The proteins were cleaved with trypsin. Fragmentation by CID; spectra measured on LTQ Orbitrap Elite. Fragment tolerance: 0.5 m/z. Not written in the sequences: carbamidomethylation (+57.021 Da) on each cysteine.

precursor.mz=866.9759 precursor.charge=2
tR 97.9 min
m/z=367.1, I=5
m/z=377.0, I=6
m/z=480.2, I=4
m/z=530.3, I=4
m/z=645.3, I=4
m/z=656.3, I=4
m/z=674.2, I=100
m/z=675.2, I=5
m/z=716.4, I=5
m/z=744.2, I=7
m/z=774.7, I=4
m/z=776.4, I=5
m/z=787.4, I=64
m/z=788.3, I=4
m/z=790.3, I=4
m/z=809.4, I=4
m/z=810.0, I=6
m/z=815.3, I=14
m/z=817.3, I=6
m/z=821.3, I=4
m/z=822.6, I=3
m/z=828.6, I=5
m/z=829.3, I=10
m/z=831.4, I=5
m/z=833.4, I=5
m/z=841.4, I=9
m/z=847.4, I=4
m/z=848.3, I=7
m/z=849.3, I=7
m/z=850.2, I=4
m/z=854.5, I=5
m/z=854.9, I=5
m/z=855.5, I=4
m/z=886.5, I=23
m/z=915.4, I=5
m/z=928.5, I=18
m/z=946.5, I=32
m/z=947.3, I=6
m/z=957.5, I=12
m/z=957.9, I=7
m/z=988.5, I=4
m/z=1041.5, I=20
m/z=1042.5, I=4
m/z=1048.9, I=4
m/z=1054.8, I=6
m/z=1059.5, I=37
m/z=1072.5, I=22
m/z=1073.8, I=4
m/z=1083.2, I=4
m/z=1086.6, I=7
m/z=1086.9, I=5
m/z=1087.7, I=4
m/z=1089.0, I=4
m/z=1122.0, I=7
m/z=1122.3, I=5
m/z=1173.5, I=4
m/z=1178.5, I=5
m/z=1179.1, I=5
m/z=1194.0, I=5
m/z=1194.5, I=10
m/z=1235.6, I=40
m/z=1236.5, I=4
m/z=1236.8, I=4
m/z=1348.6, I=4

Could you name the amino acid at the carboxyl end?
Residue: arginine (R).

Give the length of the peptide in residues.
16 amino acid residues.

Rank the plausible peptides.
1. LALSIYDAVLPTVSDR (confidence 99%)

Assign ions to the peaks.
y3 at 377.0 | b5-H2O at 480.2 | y6-H2O at 656.3 | y6 at 674.2 | y6 isotope at 675.2 | b7 at 776.4 | y7 at 787.4 | y7 isotope at 788.3 | b8-H2O at 829.3 | b8 at 847.4 | y8 at 886.5 | b9-H2O at 928.5 | b9 at 946.5 | y9 at 957.5 | b10-H2O at 1041.5 | b10-H2O isotope at 1042.5 | b10 at 1059.5 | y10 at 1072.5 | y11 at 1235.6 | y11 isotope at 1236.5

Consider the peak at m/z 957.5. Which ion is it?
Peak m/z 957.5 -> y9: the last 9 residues (AVLPTVSDR), charge 1+.

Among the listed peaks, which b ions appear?
b7, b8, b9 and b10.